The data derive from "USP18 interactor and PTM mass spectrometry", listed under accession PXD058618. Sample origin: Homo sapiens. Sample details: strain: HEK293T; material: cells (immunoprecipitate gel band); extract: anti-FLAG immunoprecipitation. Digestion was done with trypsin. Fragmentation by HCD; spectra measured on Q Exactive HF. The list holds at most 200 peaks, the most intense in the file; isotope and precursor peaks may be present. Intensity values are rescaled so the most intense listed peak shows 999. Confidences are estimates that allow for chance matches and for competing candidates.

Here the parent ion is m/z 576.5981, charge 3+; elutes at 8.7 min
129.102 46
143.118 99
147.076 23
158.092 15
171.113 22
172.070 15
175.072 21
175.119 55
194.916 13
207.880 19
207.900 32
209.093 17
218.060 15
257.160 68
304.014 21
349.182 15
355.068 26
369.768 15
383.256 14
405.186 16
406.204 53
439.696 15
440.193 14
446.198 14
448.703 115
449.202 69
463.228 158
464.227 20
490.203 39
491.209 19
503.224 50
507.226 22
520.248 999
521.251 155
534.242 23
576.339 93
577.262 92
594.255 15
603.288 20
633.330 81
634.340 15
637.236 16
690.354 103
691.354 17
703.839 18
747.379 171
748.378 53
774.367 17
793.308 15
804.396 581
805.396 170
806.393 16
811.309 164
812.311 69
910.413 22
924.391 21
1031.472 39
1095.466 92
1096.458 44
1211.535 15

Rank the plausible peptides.
* SSM[+15.9949]KGSC[+57.0215]GIGGGIGGGSSR [high]

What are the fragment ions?
520.248 y6, 804.396 y10, 747.379 y9, 805.396 y10 13C, 811.309 b8, 463.228 y5, 521.251 y6 13C, 690.354 y8, 143.118 int. GI-CO, 1095.466 b12, 633.330 y7, 812.311 b8 13C, 175.119 y1, 406.204 y4, 748.378 y9 13C, 503.224 y6-NH3, 490.203 b5-NH3, 147.076 a2, 171.113 int. GI, 507.226 b5, 924.391 b9, 175.072 b2, 464.227 y5 13C, 491.209 b5-NH3 13C, 703.839 y16^2, 691.354 y8 13C, 806.393 y10 13C2, 158.092 y1-NH3, 594.255 b6, 172.070 int. GGG, 793.308 b8-H2O, 349.182 y3, 218.060 int. C[+57.0215]G, 446.198 y5-NH3

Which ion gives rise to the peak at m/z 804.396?
m/z 804.396 is assigned as y10, that is, the last 10 residues (GGGIGGGSSR), charge 1+.